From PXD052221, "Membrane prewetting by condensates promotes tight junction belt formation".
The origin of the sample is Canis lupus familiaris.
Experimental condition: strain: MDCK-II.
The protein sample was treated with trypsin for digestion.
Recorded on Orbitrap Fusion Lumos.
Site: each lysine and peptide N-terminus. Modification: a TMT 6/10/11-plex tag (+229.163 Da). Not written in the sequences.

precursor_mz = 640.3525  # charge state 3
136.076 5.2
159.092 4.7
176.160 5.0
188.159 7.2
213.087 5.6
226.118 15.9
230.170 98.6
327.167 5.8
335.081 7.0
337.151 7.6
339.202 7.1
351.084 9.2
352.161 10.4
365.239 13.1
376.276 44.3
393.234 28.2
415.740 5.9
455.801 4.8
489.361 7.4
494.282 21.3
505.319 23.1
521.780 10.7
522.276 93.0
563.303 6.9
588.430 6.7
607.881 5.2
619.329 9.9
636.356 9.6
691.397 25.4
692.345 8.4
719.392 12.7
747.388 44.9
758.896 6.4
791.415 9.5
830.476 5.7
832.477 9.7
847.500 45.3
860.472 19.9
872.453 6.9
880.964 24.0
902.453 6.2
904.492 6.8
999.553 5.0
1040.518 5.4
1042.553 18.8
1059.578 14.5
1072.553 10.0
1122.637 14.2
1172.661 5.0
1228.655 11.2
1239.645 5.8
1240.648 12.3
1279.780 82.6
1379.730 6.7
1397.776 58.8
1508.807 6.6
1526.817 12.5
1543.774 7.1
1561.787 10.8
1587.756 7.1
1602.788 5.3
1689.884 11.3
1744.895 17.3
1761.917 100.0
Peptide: YEPQLPDRWEK
P(correct): 0.99
Other possibilities: none close
Calculated monoisotopic mass: 1918.0354 Da | Error: +0.1 ppm | Intensity explained: 61% | Bond coverage: 9 of 10 | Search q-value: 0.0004 | From protein: Laminin subunit beta-1 (LAMB1, A0A8C0PGS7) | Location: 757-767 | Species: Canis lupus | Measured neutral mass: 1918.036 Da | Order not fixed by the main ion series: P6-D7
Peak assignments:
136.076 → immonium Y
159.092 → immonium W
213.087 → internal PD
226.118 → internal PQ
230.170 → intact tag
339.202 → internal PQL
365.239 → a1
376.276 → y1
393.234 → b1
415.740 → y4-17(2+)
494.282 → a2
505.319 → y2
521.780 → y6-17(2+)
522.276 → b2
619.329 → b3
691.397 → y3
719.392 → a4
747.388 → b4
830.476 → y4-17
832.477 → a5
847.500 → y4
860.472 → b5
1042.553 → y6-17
1059.578 → y6
1072.553 → b7
1172.661 → y7
1228.655 → b8
1397.776 → y9
1508.807 → y10-18
1526.817 → y10
1543.774 → b10